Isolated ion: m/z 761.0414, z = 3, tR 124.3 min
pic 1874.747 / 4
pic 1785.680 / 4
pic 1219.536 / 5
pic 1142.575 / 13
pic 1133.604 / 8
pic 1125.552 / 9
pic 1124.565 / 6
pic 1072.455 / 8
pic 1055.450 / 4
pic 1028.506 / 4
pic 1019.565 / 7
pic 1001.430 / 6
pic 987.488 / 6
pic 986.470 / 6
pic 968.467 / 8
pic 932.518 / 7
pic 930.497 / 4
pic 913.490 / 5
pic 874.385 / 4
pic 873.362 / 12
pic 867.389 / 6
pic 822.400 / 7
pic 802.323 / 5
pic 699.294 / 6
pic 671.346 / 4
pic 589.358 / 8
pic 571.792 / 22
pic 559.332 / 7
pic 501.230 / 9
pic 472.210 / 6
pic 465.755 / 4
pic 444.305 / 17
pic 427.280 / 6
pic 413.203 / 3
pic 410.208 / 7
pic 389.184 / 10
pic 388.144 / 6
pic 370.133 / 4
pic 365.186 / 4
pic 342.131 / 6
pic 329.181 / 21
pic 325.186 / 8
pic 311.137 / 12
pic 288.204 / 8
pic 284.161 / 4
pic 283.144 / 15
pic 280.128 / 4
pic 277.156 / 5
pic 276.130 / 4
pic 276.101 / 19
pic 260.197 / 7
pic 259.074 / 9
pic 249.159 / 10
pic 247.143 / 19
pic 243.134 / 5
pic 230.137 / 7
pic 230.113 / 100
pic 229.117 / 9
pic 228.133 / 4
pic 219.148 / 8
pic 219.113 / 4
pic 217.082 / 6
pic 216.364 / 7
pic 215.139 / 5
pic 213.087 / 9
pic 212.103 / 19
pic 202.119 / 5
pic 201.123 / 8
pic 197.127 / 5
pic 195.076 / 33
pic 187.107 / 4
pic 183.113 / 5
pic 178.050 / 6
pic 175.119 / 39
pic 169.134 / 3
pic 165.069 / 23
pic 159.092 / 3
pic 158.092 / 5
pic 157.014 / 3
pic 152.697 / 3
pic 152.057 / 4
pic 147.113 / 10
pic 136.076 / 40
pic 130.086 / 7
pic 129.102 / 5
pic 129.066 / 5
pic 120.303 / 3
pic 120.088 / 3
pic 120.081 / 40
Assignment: TQVFYIGTNDPDELEDIRR (strong, 90%)
PTMs: none
Elemental formula: C99H153N27O35
Calculated mass: 2280.1022 Da
Matched intensity: 57%
Cleavages seen: 7 of 18
Protein: Quinone-dependent D-lactate dehydrogenase (dld, B4ETB6)
Residues: 276-294
Measured neutral mass: 2280.102 Da
Order not shown by the fragments: T1-Q2, F4-D10, P11-D12, E13-E15, I17-R18
Assigned peaks:
| m/z | ion |
|---|---|
| 120.081 | immonium F |
| 136.076 | immonium Y |
| 158.092 | y1-NH3 |
| 175.119 | y1 |
| 201.123 | internal-DI-CO |
| 202.119 | a2 |
| 212.103 | b2-H2O |
| 213.087 | b2-NH3 |
| 215.139 | internal-EL-CO |
| 219.148 | internal-VF-CO |
| 228.133 | internal-QV |
| 229.117 | internal-DI |
| 230.113 | b2 |
| 243.134 | internal-EL |
| 247.143 | internal-VF |
| 249.159 | internal-YI-CO |
| 277.156 | internal-YI |
| 283.144 | internal-FY-CO |
| 311.137 | internal-FY |
| 329.181 | b3 |
| 342.131 | internal-PDE |
| 388.144 | internal-GTND |
| 410.208 | internal-VFY |
| 427.280 | y3-NH3 |
| 444.305 | y3 |
| 465.755 | y7++ |
| 559.332 | y4 |
| 571.792 | y9++ |
| 671.346 | y5-NH3 |
| 930.497 | y7 |
| 1028.506 | y8-NH3 |
| 1124.565 | y9-H2O |
| 1125.552 | y9-NH3 |
| 1142.575 | y9 |
Further peaks fit a co-eluting peptide: M(+15.99)QLNSTEISELIK (2+, m/z 761.40): y1 147.113, y2 260.197, b2 276.101, b3 389.184, y5 589.358, y9 1019.565, y10 1133.604

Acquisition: Species listed for the study: Candida albicans and Proteus mirabilis HI4320. Sample details: strain: HI4320; medium: KBM cell culture medium; treatment: none (unconditioned medium); time: 5 h. Proteins were subjected to digestion with trypsin. Acquisition instrument: Q Exactive HF.